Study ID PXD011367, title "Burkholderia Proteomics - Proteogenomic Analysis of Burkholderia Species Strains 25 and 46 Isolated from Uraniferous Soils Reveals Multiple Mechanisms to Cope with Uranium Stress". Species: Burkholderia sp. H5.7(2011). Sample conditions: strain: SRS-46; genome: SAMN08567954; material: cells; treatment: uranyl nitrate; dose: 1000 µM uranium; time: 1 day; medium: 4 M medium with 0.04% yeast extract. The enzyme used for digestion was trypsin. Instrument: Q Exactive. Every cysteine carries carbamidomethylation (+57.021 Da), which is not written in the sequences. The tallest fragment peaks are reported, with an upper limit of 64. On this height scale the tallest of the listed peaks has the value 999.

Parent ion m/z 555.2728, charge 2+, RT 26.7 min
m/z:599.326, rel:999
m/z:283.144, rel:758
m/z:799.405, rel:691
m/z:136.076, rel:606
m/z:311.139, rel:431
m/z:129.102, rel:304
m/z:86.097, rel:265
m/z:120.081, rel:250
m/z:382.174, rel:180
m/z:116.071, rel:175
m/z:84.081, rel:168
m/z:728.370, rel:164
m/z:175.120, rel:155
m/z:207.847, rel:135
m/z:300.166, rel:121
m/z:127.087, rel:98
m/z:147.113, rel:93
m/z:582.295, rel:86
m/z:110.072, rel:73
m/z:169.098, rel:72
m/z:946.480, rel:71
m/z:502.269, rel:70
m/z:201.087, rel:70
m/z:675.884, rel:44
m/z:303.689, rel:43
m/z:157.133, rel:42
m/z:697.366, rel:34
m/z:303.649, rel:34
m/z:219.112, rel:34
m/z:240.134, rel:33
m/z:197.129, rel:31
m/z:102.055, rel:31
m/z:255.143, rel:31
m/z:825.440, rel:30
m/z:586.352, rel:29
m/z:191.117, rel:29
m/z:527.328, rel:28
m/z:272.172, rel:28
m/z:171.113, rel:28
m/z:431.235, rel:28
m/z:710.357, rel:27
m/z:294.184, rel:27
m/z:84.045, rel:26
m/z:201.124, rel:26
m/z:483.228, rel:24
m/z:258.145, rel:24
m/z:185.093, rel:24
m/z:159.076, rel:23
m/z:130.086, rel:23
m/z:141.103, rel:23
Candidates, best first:
  YFAEPAAGQR (confidence 99%)
Bond coverage: 7 of 9
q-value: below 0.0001
Measured neutral mass: 1108.531 Da
Fragment ions: {"y1 +R": 175.120, "y4 +AGQ": 431.235, "y5 +A": 502.269, "y6 +P": 599.326, "y6^2": 300.166, "y7 +E": 728.370, "y8 +A": 799.405, "y9 +F": 946.480, "b2 +YF": 311.139, "b3 +A": 382.174, "y6-17": 582.295, "y7-18": 710.357, "a2": 283.144, "internal PA-28": 141.103, "internal PA": 169.098, "internal FA-28": 191.117, "internal AE": 201.087, "internal FA": 219.112, "internal PAA": 240.134, "E-18 immonium": 84.045, "E immonium": 102.055, "F immonium": 120.081, "Y immonium": 136.076}